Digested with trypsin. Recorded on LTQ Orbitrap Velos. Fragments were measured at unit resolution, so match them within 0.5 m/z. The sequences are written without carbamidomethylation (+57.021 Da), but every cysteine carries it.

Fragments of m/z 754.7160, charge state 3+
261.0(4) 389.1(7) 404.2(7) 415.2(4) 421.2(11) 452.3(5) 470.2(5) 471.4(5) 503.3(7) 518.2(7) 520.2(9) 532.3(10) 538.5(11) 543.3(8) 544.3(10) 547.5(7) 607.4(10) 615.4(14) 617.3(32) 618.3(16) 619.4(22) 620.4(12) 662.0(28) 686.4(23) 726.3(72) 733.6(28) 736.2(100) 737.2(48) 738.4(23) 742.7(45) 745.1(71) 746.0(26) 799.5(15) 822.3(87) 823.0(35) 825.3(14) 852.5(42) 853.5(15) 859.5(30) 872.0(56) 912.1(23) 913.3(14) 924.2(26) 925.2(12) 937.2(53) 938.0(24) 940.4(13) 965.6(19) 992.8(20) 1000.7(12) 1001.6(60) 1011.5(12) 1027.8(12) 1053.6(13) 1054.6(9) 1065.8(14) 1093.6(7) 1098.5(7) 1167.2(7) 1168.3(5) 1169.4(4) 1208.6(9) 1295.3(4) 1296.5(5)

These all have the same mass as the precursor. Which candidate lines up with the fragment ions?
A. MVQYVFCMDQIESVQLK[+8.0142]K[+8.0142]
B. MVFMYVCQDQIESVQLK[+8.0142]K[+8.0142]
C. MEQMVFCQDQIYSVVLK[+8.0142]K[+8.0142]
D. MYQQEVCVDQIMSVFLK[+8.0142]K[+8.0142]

Best fit: C

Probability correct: 0.99
Assigned peaks: 404.2 is y(3); 503.3 is y(4); 852.5 is y(7); 965.6 is y(8); 1093.6 is y(9); 547.5 is y(9)++; 1208.6 is y(10); 822.3 is y(13)++; 872.0 is y(14)++; 937.2 is y(15)++; 1001.6 is y(16)++; 1065.8 is y(17)++; 261.0 is b(2); 389.1 is b(3); 520.2 is b(4); 538.5 is y(9)-H2O++; 619.4 is b(5) or y(15)-H2O+++; 853.5 is y(7) isotope